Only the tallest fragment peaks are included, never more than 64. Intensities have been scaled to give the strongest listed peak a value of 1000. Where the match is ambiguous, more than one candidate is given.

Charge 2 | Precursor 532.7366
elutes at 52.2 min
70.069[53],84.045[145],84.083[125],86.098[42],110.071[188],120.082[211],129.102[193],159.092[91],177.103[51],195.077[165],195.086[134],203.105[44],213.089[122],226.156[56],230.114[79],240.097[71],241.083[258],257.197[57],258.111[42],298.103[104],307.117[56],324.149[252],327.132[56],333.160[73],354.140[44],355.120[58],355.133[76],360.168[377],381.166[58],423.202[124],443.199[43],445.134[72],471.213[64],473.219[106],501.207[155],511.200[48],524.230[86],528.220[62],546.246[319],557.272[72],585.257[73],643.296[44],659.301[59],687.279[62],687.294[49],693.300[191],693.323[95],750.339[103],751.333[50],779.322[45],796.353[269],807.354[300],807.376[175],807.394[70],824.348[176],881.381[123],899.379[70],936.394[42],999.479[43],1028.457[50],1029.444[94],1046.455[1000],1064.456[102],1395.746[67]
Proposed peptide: QEGGFWHGF (0.99)
Elemental formula: C51H61N13O13; Precursor error: +7.0 ppm; Intensity explained: 44%; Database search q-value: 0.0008; From protein: Acyl-coenzyme A diphosphatase FITM2 (FITM2, Q8N6M3); Position in protein: 142-150; Protein's organism: Homo sapiens; Order not shown by the fragments: H7-G8
Marked peaks:
70.069[53] unassigned,84.045[145] Imm-E-H2O,84.083[125] unassigned,86.098[42] unassigned,110.071[188] Imm-H,120.082[211] Imm-F,129.102[193] unassigned,159.092[91] Imm-W,177.103[51] unassigned,195.077[165] unassigned,195.086[134] unassigned,203.105[44] unassigned,213.089[122] unassigned,226.156[56] unassigned,230.114[79] a2+,240.097[71] b2-H2O+,241.083[258] b2-NH3+,257.197[57] unassigned,258.111[42] b2+,298.103[104] b3-NH3+,307.117[56] unassigned,324.149[252] unassigned,327.132[56] unassigned,333.160[73] unassigned,354.140[44] b4-H2O+,355.120[58] b4-NH3+,355.133[76] unassigned,360.168[377] y3+,381.166[58] int. WHG,423.202[124] unassigned,443.199[43] unassigned,445.134[72] unassigned,471.213[64] int. FWH,473.219[106] unassigned,501.207[155] b5-H2O+,511.200[48] unassigned,524.230[86] parent-NH3++,528.220[62] unassigned,546.246[319] y4+,557.272[72] unassigned,585.257[73] unassigned,643.296[44] unassigned,659.301[59] unassigned,687.279[62] unassigned,687.294[49] b6-H2O+,693.300[191] unassigned,693.323[95] y5+,750.339[103] y6+,751.333[50] unassigned,779.322[45] unassigned,796.353[269] unassigned,807.354[300] y7+,807.376[175] unassigned,807.394[70] unassigned,824.348[176] b7-H2O+,881.381[123] b8-H2O+,899.379[70] b8+,936.394[42] y8+,999.479[43] unassigned,1028.457[50] unassigned,1029.444[94] unassigned,1046.455[1000] unassigned,1064.456[102] parent+,1395.746[67] unassigned

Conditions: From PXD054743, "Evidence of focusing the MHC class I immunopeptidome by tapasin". Origin (species): Homo sapiens. Conditions of this sample: strain: LCL 721.220; material: B-lymphoblast cell line; genotype: HLA-B*44:02 with tapasin; extract: MHC class I immunoaffinity purified peptides, acid eluted; fraction: 7. Proteolytic digestion was not part of the sample preparation. Run on TripleTOF 5600.